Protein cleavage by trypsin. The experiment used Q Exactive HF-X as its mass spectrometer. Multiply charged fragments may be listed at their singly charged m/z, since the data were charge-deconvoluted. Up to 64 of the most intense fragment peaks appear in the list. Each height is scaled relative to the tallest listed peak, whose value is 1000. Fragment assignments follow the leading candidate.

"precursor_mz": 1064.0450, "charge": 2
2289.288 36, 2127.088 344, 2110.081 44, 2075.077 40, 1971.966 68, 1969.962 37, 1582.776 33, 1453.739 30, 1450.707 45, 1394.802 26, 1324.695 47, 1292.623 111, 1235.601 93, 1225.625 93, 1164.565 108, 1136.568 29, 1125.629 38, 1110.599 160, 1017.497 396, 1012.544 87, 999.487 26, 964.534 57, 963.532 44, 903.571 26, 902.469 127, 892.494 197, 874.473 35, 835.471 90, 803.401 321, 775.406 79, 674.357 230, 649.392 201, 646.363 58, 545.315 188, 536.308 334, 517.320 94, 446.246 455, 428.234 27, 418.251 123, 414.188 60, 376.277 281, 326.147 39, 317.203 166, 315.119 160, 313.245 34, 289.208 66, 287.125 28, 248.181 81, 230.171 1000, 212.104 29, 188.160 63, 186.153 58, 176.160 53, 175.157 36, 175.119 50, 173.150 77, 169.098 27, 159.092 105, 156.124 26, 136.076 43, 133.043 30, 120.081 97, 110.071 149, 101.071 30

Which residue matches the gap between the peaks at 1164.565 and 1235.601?
Gap 71.036: alanine (A), residue mass 71.037.

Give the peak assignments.
y1 +K(+229.16) (376.277) | y2 +C(+57.02) (536.308) | y3 +L (649.392) | y4 +W (835.471) | y5 +G (892.494) | y6 +A (963.532) | y7 +F (1110.599) | y8 +D (1225.625) | y9 +V (1324.695) | y10 +E (1453.739) | y11 +E (1582.776) | b1 +(+229.16)-S (317.203) | b2 +E (446.246) | b3 +V (545.315) | b4 +E (674.357) | b5 +E (803.401) | b6 +V (902.469) | b7 +D (1017.497) | b8 +F (1164.565) | b9 +A (1235.601) | b10 +G (1292.623) | b2-H2O (428.234) | b7-H2O (999.487) | a1 (289.208) | a2 (418.251) | a3 (517.320) | a4 (646.363) | a5 (775.406) | a6 (874.473) | a8 (1136.568) | p (2127.088) | imm. F (120.081) | imm. C(cam) (133.043) | imm. W (159.092) | intact tag (230.171)

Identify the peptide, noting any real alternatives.
(+229.16)-SEVEEVDFAGWLC(+57.02)K(+229.16)
Confidence: 99%

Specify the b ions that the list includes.
b1, b2, b3, b4, b5, b6, b7, b8, b9 and b10.

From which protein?
Dual specificity mitogen-activated protein kinase kinase 2 (MAP2K2, P36507), residues 372 to 385.